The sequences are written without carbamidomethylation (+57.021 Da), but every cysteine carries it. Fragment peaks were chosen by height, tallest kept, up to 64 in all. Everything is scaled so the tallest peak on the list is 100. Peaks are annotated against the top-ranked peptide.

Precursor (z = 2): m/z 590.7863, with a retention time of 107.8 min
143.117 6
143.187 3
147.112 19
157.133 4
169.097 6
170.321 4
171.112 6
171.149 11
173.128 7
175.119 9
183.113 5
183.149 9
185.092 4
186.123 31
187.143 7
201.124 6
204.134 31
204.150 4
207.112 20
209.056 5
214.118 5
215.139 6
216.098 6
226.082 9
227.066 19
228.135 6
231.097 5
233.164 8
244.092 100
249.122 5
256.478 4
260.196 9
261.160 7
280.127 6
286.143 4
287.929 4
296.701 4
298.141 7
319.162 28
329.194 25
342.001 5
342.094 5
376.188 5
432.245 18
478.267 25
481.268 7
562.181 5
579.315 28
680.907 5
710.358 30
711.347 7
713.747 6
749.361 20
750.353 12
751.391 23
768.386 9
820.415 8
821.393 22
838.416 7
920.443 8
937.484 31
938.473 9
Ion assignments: y1 +K at 147.112; y2 +G at 204.134; y3 +D at 319.162; y4 +L at 432.245; y5 +F at 579.315; y6 +M at 710.358; y7 +Q at 838.416; y8 +V at 937.484; b2 +DQ at 244.092; y2-H2O at 186.123; y7-H2O at 820.415; y7-NH3 at 821.393; y8-NH3 at 920.443; b2-H2O at 226.082; b2-NH3 at 227.066; a2 at 216.098; internal-QV at 228.135; internal-FL-CO at 233.164; internal-FL at 261.160; internal-FLD at 376.188
Top hit: DQVQMFLDGK
Assignment confidence: 0.99
Not ruled out: none in contention
Chemical formula: C51H81N13O17S | Theoretical neutral mass: 1179.5594 Da | Precursor error: -1.2 ppm | Backbone bonds with an ion: 8 of 9 | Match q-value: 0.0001 | Protein's organism: Bdellovibrio bacteriovorus | Residues the ladder does not order: D1-Q2

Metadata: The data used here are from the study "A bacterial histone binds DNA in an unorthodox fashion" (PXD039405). Sample details: organism: Bdellovibrio bacteriovorus; material: cells; extract: whole cell extract; method: Q Exactive, HCD, 120 min gradient. The peptides come from proteins digested with trypsin. Frag. method: HCD.